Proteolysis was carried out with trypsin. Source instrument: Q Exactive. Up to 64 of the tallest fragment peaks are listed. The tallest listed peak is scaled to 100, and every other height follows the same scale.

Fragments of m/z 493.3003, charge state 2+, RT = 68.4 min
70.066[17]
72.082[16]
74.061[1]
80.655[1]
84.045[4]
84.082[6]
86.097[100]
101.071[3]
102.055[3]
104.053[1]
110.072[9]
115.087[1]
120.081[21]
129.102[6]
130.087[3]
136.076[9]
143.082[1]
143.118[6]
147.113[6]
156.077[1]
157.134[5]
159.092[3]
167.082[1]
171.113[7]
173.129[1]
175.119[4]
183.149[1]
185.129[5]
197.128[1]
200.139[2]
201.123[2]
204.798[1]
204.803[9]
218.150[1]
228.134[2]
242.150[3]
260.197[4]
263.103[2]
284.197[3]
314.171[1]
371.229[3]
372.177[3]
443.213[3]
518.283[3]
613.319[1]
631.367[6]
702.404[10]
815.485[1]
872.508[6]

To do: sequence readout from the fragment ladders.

The 2+ precursor at m/z 493.3003 corresponds to a neutral mass of 984.586 Da.

y ladder from the C-terminus, baseline water + proton = 19.018:
y1 147.113: +128.095 = K
y2 260.197: +113.084 = L/I
y4 518.283: +258.086 = perhaps E + E
y5 631.367: +113.084 = L/I
y6 702.404: +71.037 = A
y7 815.485: +113.081 = L/I
y8 872.508: +57.023 = G
Whole peptide (MH+) minus the last y ion: 113.09 = L/I

From the N-terminus, the b series, with one proton (1.007) as its origin:
b2 171.113: +170.106 = a gap that fits A + V, or G + L/I (order open)
b3 284.197: +113.084 = L/I

These steps get as far as LGLAL<gap 258.086>LK, leaving the gaps open. Leu and Ile weigh the same, so both are written L.

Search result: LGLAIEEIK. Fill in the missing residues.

EE weighs 258.085, for the gap of 258.086.
Peptide mass: 984.586 Da (calculated).

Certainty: very high, 99%
Fragment assignments: 147.11 is y1+ +K, 260.20 is y2+ +I, 518.28 is y4+ +EE, 631.37 is y5+ +I, 702.40 is y6+ +A, 815.49 is y7+ +L, 872.51 is y8+ +G, 171.11 is b2+ +LG, 284.20 is b3+ +L, 129.10 is y1-H2O+, 130.09 is y1-NH3+, 371.23 is y3-H2O+, 143.12 is a2+, 157.13 is internal LA-CO, 185.13 is internal LA, 242.15 is internal GLA, 314.17 is internal AIE, 372.18 is internal IEE, 443.21 is internal AIEE, 84.05 is imm E-H2O, 84.08 is imm K-NH3, 86.10 is imm L/I, 102.06 is imm E